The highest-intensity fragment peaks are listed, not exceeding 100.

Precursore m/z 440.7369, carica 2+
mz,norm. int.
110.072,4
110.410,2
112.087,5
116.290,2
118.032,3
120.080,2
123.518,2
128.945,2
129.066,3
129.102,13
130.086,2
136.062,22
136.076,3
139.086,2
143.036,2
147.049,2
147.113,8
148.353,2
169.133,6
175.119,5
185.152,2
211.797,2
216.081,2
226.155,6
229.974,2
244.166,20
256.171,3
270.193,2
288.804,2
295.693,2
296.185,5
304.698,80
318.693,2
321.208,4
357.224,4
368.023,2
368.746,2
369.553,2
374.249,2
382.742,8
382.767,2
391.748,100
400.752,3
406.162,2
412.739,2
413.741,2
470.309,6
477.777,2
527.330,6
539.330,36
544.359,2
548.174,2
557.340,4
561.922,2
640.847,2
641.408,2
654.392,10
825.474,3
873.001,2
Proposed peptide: KNVKPS[Phospho]K
P(correct): 55%
Alternatives: KNVKS[Phospho]PK (confidence 35%)
The peaks leave doubt about the order of one residue pair.
Measured neutral mass: 879.459 Da
Peaks accounted for for the leading candidate: 391.748 is prec-H3PO4^2, 129.102 is y1-H2O, 654.392 is y6-H3PO4, 147.113 is y1, 470.309 is b4, 318.693 is b6-H3PO4^2, 130.086 is y1-NH3

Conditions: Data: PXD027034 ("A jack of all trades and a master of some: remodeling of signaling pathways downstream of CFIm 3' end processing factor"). Taxonomy: Homo sapiens. The sample: material: cultured cells (cell line). The instrument used was Q Exactive HF.